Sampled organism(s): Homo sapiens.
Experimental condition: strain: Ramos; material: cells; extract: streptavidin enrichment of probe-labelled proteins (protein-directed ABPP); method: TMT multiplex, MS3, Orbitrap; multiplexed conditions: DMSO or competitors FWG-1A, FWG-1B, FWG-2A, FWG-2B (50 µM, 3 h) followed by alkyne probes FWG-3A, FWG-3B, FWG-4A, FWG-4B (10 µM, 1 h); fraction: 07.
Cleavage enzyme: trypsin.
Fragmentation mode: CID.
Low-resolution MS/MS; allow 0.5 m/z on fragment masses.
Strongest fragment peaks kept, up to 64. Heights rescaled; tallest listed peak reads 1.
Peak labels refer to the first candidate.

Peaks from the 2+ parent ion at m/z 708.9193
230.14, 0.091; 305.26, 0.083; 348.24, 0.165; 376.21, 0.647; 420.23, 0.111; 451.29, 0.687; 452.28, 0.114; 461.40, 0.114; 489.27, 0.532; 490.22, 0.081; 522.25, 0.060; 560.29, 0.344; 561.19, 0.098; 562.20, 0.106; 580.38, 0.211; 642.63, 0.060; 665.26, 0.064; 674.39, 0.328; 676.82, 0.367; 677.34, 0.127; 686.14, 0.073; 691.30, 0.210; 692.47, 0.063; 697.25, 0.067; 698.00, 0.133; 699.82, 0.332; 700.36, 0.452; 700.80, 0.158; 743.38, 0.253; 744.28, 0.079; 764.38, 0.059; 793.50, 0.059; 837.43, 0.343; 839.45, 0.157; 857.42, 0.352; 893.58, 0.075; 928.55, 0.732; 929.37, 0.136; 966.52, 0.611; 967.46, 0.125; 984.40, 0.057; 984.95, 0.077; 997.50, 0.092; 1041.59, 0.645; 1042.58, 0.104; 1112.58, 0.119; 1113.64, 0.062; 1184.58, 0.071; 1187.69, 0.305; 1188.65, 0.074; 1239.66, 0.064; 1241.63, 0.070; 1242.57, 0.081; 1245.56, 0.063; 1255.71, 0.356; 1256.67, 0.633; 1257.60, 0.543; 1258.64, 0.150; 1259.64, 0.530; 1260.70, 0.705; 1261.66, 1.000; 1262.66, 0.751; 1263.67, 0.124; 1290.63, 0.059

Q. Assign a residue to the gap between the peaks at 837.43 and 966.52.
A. Gap of 129.09 observed, consistent with residue mass 129.04 for glutamate (E).

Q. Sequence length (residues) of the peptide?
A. 7 residues.

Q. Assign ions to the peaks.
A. a1 at 348.24 | b1 at 376.21 | y4-H2O²⁺ at 420.23 | y1 at 451.29 | y1 M+1 at 452.28 | a2 at 461.40 | b2 at 489.27 | b2 M+1 at 490.22 | b3 at 560.29 | b3 M+1 at 561.19 | y2 at 580.38 | b4 at 674.39 | precursor-H2O²⁺ at 700.36 | y3 at 743.38 | y3 M+1 at 744.28 | b5 at 837.43 | y4-H2O at 839.45 | y4 at 857.42 | y5 at 928.55 | y5 M+1 at 929.37 | b6 at 966.52 | b6 M+1 at 967.46 | y6 at 1041.59 | y6 M+1 at 1042.58

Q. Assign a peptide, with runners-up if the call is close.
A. [+304.2071]-AIANYEK[+304.2071] (0.99)

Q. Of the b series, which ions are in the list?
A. b1, b2, b3, b4, b5 and b6.

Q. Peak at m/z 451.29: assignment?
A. m/z 451.29 = y1; the last residue (K), charge 1+.